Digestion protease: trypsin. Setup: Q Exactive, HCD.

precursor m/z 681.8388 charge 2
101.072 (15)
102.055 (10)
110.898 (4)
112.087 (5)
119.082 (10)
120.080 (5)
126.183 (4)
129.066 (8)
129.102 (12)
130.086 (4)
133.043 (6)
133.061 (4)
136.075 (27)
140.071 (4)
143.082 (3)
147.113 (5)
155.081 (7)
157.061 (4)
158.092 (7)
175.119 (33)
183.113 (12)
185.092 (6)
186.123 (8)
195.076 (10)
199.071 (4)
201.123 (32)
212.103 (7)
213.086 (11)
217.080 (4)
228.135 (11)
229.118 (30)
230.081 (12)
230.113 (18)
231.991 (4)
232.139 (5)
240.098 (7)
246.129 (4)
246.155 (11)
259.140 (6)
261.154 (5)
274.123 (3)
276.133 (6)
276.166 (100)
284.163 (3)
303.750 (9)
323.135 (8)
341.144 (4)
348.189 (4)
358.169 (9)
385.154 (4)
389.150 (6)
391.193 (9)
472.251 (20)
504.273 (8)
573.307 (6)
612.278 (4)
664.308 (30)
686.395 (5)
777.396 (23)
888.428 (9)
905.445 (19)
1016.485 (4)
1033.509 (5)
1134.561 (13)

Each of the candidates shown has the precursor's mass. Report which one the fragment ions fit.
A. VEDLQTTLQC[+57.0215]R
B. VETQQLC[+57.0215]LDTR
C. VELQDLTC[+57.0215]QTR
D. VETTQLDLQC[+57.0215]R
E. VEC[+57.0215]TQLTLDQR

(B)
Ion types: b and y; matched: 3 for A, 10 for B, 4 for C, 4 for D and 4 for E.

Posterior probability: 99%
Peak labels: {"101.072": "immonium Q", "102.055": "immonium E", "112.087": "immonium R-NH3", "133.043": "immonium C(cam)", "158.092": "y1-NH3+", "175.119": "y1+", "199.071": "internal-DT-H2O", "201.123": "a2+", "212.103": "internal-TQ-H2O", "217.080": "internal-DT", "229.118": "b2+", "230.113": "internal-TQ", "246.129": "internal-LC[+57.0215]-CO", "259.140": "y2-NH3+", "274.123": "internal-LC[+57.0215]", "276.166": "y2+", "358.169": "internal-TQQ", "389.150": "internal-C[+57.0215]LD", "391.193": "y3+", "504.273": "y4+", "664.308": "y5+", "777.396": "y6+", "888.428": "y7-NH3+", "905.445": "y7+", "1016.485": "y8-NH3+", "1033.509": "y8+", "1134.561": "y9+"}